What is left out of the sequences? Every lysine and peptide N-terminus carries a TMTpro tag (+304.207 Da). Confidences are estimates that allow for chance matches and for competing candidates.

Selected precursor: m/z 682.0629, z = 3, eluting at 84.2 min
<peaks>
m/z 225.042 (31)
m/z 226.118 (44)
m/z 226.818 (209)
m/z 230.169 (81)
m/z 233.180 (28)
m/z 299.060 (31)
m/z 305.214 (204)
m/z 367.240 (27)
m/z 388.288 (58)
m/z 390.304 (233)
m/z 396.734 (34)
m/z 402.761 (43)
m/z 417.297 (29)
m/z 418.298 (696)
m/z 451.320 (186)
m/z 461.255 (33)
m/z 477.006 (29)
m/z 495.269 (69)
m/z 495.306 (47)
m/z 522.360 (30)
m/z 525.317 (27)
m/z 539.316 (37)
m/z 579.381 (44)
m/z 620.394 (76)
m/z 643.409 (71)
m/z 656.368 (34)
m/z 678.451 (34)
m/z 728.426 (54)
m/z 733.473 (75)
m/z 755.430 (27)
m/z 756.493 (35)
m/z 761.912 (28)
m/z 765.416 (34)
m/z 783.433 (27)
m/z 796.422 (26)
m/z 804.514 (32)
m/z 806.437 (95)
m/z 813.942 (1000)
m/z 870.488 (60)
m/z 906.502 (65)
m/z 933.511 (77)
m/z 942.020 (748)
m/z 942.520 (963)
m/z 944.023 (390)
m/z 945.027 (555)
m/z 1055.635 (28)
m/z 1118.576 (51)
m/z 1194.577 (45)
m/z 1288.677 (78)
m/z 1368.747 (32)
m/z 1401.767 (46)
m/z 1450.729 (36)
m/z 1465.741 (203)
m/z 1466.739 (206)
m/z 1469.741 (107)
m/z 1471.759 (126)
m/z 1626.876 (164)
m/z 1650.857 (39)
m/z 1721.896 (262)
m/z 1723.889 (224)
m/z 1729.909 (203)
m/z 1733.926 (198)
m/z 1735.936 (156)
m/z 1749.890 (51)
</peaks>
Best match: no reliable match

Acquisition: Proteins were subjected to digestion with trypsin. Acquisition instrument: Orbitrap Fusion Lumos.